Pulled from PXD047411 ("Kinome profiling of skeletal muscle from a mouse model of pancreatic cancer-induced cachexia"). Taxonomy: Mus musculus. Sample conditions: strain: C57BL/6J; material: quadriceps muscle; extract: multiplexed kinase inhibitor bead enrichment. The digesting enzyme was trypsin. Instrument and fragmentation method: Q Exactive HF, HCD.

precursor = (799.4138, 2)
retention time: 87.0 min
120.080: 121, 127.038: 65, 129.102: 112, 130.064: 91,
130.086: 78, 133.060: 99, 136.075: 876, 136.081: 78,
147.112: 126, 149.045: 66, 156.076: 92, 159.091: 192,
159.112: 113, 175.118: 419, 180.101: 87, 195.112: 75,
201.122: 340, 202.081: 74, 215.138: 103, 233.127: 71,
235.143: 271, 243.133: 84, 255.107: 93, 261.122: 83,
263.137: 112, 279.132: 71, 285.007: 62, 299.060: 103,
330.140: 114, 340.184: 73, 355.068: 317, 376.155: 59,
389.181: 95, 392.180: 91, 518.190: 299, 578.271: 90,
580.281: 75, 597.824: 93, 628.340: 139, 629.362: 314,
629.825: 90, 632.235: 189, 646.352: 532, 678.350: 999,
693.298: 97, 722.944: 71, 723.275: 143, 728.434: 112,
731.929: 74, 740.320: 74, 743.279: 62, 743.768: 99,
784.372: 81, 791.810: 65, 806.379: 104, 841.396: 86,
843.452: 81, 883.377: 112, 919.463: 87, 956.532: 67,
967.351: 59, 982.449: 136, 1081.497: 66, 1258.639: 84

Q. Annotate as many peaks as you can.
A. 175.12 y1; 215.14 a2; 243.13 b2; 340.18 b3; 578.27 y5; 597.82 y11-64^2; 629.83 y11^2; 646.35 y12-64^2; 678.35 y12^2; 693.30 y6; 806.38 y7; 919.46 y8; 1258.64 y11

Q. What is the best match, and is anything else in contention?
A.
1. LEPPELILDANM[+15.9949]AR: 99%

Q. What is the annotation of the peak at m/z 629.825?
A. The peak at m/z 629.825 is the ion y11^2, which here means the last 11 residues (PELILDANMAR), charge 2+.

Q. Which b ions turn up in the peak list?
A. b2 and b3.

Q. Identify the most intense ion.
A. Identity of m/z 678.350: y12^2 - the last 12 residues (PPELILDANMAR), charge 2+.

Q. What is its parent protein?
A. Titin (Ttn, A2ASS6), residues 19002 to 19015.